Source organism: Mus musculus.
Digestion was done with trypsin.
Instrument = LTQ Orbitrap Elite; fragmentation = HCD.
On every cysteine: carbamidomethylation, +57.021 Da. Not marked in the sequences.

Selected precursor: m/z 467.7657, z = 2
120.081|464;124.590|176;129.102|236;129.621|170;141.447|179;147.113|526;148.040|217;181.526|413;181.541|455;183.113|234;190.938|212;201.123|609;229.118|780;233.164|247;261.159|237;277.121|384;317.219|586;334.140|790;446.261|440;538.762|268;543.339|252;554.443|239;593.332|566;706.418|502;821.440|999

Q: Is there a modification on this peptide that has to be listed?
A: Nope.

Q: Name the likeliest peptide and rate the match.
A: IDIFEGIK
Estimated confidence: 99%

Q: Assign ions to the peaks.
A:
120.081: F immonium
129.102: y1-18
147.113: y1
201.123: a2
229.118: b2
233.164: internal IF-28
261.159: internal IF
317.219: y3
334.140: internal FEG
446.261: y4
593.332: y5
706.418: y6
821.440: y7

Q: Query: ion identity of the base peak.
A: The ion observed at m/z 821.440 is y7. It represents the last 7 residues (DIFEGIK), charge 1+.

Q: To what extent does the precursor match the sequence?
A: The computed m/z is 467.7658; the error is therefore -0.3 ppm.